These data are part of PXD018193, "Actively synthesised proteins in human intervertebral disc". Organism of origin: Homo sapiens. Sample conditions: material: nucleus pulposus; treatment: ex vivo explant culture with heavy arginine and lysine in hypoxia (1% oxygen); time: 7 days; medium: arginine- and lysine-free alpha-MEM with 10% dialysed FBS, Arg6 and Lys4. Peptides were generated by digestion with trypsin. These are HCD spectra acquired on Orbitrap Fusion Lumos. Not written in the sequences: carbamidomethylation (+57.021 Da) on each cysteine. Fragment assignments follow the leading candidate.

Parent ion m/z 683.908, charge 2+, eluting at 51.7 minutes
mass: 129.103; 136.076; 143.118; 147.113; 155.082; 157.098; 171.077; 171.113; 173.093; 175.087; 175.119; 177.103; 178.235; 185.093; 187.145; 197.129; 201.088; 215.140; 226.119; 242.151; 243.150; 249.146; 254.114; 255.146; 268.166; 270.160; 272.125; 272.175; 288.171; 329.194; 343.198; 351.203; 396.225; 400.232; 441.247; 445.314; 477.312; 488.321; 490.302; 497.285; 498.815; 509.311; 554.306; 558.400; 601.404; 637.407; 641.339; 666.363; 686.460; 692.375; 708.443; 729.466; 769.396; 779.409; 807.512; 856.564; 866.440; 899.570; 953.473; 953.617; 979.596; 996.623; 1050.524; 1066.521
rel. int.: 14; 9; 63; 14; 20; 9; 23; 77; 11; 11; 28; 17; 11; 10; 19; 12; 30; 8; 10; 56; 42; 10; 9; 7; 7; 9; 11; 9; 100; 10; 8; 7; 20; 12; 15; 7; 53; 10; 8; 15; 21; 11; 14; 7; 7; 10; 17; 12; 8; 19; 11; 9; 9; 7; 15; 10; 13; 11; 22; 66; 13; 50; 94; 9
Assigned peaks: y1+ +K = 147.113, y4+ +K[+43.0058]AV = 488.321, y5+ +L = 601.404, y6+ +Q = 729.466, y8+ +GI = 899.570, y9+ +P = 996.623, y9++ = 498.815, b2+ +AV = 171.113, b3+ +A = 242.151, y1-H2O+ = 129.103, y9-NH3+ = 979.596, y9-NH3++ = 490.302, a2+ = 143.118, PGI internal = 268.166, PGIQ internal = 396.225, PGIQL internal = 509.311
ID: AVAEPGIQLK[+43.0058]AVK
Estimated probability: 90%
Mods: carbamylation on K10; Chemical formula: C61H107N17O18; Monoisotopic mass: 1365.7980 Da; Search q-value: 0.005